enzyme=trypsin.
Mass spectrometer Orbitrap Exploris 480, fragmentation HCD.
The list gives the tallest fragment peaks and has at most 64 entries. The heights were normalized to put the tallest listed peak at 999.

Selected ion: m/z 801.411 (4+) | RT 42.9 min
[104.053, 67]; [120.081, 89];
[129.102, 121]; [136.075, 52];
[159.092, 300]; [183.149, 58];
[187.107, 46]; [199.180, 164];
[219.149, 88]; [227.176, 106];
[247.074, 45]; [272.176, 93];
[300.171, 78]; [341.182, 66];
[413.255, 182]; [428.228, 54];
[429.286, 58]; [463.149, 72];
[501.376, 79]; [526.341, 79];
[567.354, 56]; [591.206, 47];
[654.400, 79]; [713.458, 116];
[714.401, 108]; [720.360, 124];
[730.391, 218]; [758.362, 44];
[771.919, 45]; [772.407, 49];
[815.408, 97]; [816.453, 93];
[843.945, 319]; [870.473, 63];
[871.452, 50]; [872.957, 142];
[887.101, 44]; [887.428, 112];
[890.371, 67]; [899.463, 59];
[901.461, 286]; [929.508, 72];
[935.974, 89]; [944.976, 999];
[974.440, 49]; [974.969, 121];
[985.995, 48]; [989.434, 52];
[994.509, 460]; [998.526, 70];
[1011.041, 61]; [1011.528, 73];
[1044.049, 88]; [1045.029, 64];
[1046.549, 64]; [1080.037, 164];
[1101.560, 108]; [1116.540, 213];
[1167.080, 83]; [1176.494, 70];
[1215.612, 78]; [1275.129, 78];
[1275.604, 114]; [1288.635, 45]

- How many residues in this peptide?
  Its length is 29 residues.

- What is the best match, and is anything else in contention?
  LLWLQSEMDVVSDGSDGDRLAAMPDKILK (0.99)

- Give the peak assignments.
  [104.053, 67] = imm M; [120.081, 89] = ?;
[129.102, 121] = y1-H2O; [136.075, 52] = ?;
[159.092, 300] = imm W; [183.149, 58] = ?;
[187.107, 46] = int VS; [199.180, 164] = a2;
[219.149, 88] = ?; [227.176, 106] = b2;
[247.074, 45] = int MD; [272.176, 93] = int LW-CO;
[300.171, 78] = int LW; [341.182, 66] = int PDK;
[413.255, 182] = b3; [428.228, 54] = int WLQ;
[429.286, 58] = ?; [463.149, 72] = int SEMD;
[501.376, 79] = y4; [526.341, 79] = b4;
[567.354, 56] = int PDKIL; [591.206, 47] = ?;
[654.400, 79] = b5; [713.458, 116] = y6;
[714.401, 108] = y13(2+); [720.360, 124] = ?;
[730.391, 218] = ?; [758.362, 44] = ?;
[771.919, 45] = y14(2+); [772.407, 49] = ?;
[815.408, 97] = ?; [816.453, 93] = ?;
[843.945, 319] = y16(2+); [870.473, 63] = b7;
[871.452, 50] = ?; [872.957, 142] = ?;
[887.101, 44] = ?; [887.428, 112] = ?;
[890.371, 67] = ?; [899.463, 59] = ?;
[901.461, 286] = y17(2+); [929.508, 72] = ?;
[935.974, 89] = y18-H2O(2+); [944.976, 999] = y18(2+);
[974.440, 49] = ?; [974.969, 121] = ?;
[985.995, 48] = y19-NH3(2+); [989.434, 52] = ?;
[994.509, 460] = y19(2+); [998.526, 70] = ?;
[1011.041, 61] = ?; [1011.528, 73] = ?;
[1044.049, 88] = y20(2+); [1045.029, 64] = ?;
[1046.549, 64] = ?; [1080.037, 164] = ?;
[1101.560, 108] = y21(2+); [1116.540, 213] = b9;
[1167.080, 83] = y22(2+); [1176.494, 70] = ?;
[1215.612, 78] = b10; [1275.129, 78] = y24(2+);
[1275.604, 114] = ?; [1288.635, 45] = ?

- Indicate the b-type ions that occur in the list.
  b2, b3, b4, b5, b7, b9 and b10.

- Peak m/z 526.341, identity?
  m/z 526.341 is due to b4, that is, the first 4 residues (LLWL), charge 1+.

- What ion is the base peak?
  m/z 944.976 is labelled y18(2+), which refers to the last 18 residues (SDGSDGDRLAAMPDKILK), charge 2+.

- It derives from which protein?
  Uncharacterized protein (Amuc_0364, B2UMZ7), residues 248 to 276.